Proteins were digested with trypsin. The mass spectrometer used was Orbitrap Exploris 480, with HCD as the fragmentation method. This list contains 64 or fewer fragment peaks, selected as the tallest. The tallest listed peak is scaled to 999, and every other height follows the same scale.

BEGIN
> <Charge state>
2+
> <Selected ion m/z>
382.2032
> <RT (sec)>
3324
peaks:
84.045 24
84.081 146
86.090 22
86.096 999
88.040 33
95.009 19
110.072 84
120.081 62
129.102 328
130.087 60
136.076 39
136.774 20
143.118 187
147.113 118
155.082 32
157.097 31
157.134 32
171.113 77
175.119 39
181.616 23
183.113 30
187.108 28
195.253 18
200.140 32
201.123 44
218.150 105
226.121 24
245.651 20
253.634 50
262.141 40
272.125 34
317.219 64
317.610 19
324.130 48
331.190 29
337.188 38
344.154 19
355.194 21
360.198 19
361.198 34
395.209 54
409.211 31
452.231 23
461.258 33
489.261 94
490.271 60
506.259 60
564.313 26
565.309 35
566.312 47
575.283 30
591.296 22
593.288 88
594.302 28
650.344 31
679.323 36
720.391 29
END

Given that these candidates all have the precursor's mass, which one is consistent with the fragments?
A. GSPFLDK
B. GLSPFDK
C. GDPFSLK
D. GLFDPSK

Result: B, GLSPFDK. Series b and y, matched ions: 2 for A, 8 for B, 1 for C and 3 for D.

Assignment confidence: almost certain
Matched peaks: 147.113 y1+ +K | 262.141 y2+ +D | 409.211 y3+ +F | 506.259 y4+ +P | 253.634 y4++ | 593.288 y5+ +S | 171.113 b2+ +GL | 355.194 b4+ +SP | 129.102 y1-H2O+ | 130.087 y1-NH3+ | 575.283 y5-H2O+ | 337.188 b4-H2O+ | 143.118 a2+ | 183.113 int(LS-H2O) | 201.123 int(LS) | 84.081 Imm-K-NH3 | 86.096 Imm-L/I | 88.040 Imm-D | 120.081 Imm-F